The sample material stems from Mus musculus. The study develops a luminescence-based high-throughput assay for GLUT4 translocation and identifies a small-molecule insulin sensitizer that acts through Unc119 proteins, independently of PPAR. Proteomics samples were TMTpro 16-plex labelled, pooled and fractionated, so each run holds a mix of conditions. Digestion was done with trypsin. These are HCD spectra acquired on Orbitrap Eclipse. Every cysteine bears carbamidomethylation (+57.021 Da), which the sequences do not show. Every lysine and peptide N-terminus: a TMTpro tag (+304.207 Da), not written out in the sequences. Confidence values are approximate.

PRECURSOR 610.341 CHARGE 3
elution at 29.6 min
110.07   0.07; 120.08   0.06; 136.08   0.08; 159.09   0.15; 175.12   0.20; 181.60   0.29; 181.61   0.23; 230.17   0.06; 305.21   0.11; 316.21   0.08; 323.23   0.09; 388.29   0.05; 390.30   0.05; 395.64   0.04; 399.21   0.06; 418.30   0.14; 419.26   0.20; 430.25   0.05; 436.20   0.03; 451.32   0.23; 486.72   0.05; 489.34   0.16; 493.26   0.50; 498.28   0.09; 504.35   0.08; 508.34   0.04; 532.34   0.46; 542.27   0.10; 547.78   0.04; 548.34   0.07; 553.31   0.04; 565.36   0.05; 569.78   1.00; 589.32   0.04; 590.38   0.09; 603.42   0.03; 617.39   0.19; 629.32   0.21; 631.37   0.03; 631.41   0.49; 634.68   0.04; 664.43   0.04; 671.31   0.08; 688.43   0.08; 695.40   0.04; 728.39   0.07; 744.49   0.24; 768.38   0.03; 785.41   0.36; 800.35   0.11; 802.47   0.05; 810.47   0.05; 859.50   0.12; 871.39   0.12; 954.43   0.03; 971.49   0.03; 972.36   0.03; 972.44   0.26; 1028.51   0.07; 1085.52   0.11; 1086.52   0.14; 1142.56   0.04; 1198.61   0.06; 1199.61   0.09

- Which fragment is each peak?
  m/z 175.12: y1
m/z 542.27: y4
m/z 671.31: y5
m/z 800.35: y6
m/z 871.39: y7
m/z 436.20: y7++
m/z 972.44: y8
m/z 486.72: y8++
m/z 1085.52: y9
m/z 1198.61: y10
m/z 419.26: b1
m/z 532.34: b2
m/z 631.41: b3
m/z 744.49: b4
m/z 954.43: y8-H2O
m/z 504.35: a2
m/z 603.42: a3
m/z 110.07: imm H
m/z 305.21: cleaved tag
m/z 1086.52: y9 isotope
m/z 1199.61: y10 isotope

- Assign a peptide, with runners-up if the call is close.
  1. NLVLLTAEEHTER (0.99)

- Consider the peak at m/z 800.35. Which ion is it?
  The signal at m/z 800.35 is annotated y6: the last 6 residues (EEHTER), charge 1+.

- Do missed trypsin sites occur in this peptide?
  There are none.

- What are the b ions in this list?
  b1, b2, b3 and b4.